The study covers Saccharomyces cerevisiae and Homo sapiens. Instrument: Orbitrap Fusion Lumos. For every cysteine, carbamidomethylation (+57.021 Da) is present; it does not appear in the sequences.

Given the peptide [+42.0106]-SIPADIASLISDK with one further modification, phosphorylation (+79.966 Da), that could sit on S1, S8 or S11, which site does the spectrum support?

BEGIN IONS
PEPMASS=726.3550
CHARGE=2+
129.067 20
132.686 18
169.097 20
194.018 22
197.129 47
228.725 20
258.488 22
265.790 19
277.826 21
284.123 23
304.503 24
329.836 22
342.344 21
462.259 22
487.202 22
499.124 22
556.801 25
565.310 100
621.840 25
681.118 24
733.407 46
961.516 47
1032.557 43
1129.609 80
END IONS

S1 carries the modification: [+42.0106]-S[+79.9663]IPADIASLISDK. The ion evidence from y11++ at 565.310, y9+ at 961.516 and y11+ at 1129.609 matches a modified S1 and not a modification on S8. Take y11++ at 565.310, y9+ at 961.516 and y11+ at 1129.609: this evidence fits S1 and not S11.

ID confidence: 99%
What each peak is:
y4+ 462.259
y7+ 733.407
y9+ 961.516
y10+ 1032.557
y11+ 1129.609
y11++ 565.310
y12++ 621.840
y11-NH3++ 556.801
internal-PA 169.097
internal-PAD 284.123